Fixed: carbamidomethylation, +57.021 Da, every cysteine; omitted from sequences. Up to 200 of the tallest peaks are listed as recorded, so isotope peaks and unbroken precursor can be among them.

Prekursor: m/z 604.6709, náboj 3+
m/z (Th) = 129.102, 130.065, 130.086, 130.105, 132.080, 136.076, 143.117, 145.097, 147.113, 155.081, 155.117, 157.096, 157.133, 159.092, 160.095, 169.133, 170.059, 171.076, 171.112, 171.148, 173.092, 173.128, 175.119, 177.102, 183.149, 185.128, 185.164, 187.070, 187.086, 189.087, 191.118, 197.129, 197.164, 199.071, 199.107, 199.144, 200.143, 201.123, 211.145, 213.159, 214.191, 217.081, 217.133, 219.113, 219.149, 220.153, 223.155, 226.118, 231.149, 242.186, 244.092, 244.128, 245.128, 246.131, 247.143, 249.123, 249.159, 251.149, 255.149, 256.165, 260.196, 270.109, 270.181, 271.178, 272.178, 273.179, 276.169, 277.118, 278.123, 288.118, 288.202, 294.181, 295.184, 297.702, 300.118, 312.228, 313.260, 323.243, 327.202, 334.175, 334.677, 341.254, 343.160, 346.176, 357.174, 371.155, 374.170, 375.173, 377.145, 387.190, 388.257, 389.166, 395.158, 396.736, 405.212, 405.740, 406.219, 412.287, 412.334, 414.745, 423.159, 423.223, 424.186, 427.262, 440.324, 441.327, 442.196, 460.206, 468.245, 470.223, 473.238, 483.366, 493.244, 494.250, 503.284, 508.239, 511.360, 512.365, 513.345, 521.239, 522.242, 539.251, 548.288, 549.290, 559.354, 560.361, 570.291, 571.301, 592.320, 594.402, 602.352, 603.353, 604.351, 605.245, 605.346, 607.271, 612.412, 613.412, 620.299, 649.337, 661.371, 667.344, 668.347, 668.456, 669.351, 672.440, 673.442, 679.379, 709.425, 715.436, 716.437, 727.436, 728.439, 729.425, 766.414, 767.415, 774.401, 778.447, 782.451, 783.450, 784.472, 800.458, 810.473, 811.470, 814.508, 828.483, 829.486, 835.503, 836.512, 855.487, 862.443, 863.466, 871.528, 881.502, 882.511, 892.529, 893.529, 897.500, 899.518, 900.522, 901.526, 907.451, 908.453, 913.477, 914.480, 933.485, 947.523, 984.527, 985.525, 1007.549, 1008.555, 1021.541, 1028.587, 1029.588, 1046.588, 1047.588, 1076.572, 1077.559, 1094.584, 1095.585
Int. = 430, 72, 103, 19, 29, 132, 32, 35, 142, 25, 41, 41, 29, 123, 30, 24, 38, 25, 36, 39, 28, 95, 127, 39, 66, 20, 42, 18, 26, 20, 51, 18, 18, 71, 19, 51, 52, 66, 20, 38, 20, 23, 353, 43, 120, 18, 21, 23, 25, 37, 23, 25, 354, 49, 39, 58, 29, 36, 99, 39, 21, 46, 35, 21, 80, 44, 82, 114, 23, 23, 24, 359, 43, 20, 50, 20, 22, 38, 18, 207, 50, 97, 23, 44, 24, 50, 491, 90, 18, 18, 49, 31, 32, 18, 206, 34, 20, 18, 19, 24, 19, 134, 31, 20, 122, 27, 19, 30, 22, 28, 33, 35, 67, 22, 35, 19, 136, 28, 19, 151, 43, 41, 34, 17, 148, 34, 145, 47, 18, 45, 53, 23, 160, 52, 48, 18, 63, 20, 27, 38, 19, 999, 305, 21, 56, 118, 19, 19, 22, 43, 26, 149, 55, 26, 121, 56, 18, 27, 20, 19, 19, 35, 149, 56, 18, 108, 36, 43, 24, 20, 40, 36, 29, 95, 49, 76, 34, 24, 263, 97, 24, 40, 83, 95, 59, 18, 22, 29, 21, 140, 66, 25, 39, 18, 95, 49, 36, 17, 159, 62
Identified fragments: 129.102 is y1-H2O; 130.086 is y1-NH3; 130.105 is y1-H2O isotope; 143.117 is VA-CO internal; 145.097 is AT-CO internal; 147.113 is y1; 155.081 is AT-H2O internal; 169.133 is VP-CO internal; 171.112 is VA internal; 171.148 is VV-CO internal; 173.092 is AT internal; 185.164 is LV-CO internal; 189.087 is TD-CO internal; 191.118 is AF-CO internal; 197.129 is VP internal; 199.071 is TD-H2O internal; 199.144 is VV internal; 213.159 is LV internal; 214.191 is a2; 217.081 is TD internal; 217.133 is PF-CO internal; 219.113 is AF internal; 219.149 is FV-CO internal; 220.153 is FV-CO internal isotope; 242.186 is b2; 245.128 is PF internal; 246.131 is PF internal isotope; 247.143 is FV internal; 249.123 is FE-CO internal; 270.109 is ATD-H2O internal; 270.181 is VVA internal; 276.169 is y2-H2O; 277.118 is FE internal; 278.123 is FE internal isotope; 288.118 is ATD internal; 294.181 is y2; 295.184 is y2 isotope; 297.702 is b6-H2O²⁺; 312.228 is LVV internal; 313.260 is a3; 323.243 is b3-H2O; 334.175 is y5²⁺; 334.677 is y5²⁺ isotope; 341.254 is b3; 374.170 is PFE internal; 375.173 is PFE internal isotope; 387.190 is VATD internal; 389.166 is ATDT internal; 405.212 is y3-H2O; 405.740 is b8-H2O²⁺; 406.219 is y3-H2O isotope; 414.745 is b8²⁺; 423.223 is y3; 424.186 is FEF internal; 440.324 is b4; 441.327 is b4 isotope; 473.238 is VPFE internal; 483.366 is a5; 511.360 is b5; 512.365 is b5 isotope; 521.239 is PFEF internal; 522.242 is PFEF internal isotope; 570.291 is y4; 594.402 is b6-H2O; 612.412 is b6; 613.412 is b6 isotope; 649.337 is y5-H2O; 667.344 is y5; 668.347 is y5 isotope; 669.351 is y5 2nd isotope; 709.425 is b7-H2O; 727.436 is b7; 728.439 is b7 isotope; 766.414 is y6; 767.415 is y6 isotope; 810.473 is b8-H2O; 811.470 is b8-H2O isotope; 828.483 is b8; 829.486 is b8 isotope; 871.528 is a9; 881.502 is b9-H2O; 882.511 is b9-H2O isotope; 899.518 is b9; 900.522 is b9 isotope; 901.526 is b9 2nd isotope; 913.477 is y7; 914.480 is y7 isotope; 984.527 is y8; 985.525 is y8 isotope; 1046.588 is b10; 1047.588 is b10 isotope
Top candidate: KLVVATDTAFVPFEFK
Match confidence: 0.99
Theoretical neutral mass: 1810.9869 Da; Error: +2.2 ppm; Cleavages seen: 14 of 15; From protein: Glutamine-binding periplasmic protein (glnH, P0AEQ5); Organism: Escherichia coli; Measured neutral mass: 1810.991 Da; Residues the ladder does not order: K1-L2
Likely interfering peptide: GVVVAIDKDVVLVDAGLK [z=3] - 157.096 is b2; 256.165 is b3; 260.196 is y2; 388.257 is y4; 503.284 is y5; 602.352 is y6; 715.436 is y7; 814.508 is y8; 897.500 is b9

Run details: Organism: Escherichia coli. The digesting enzyme was trypsin. For these measurements the instrument was Q Exactive and fragmentation was done by HCD.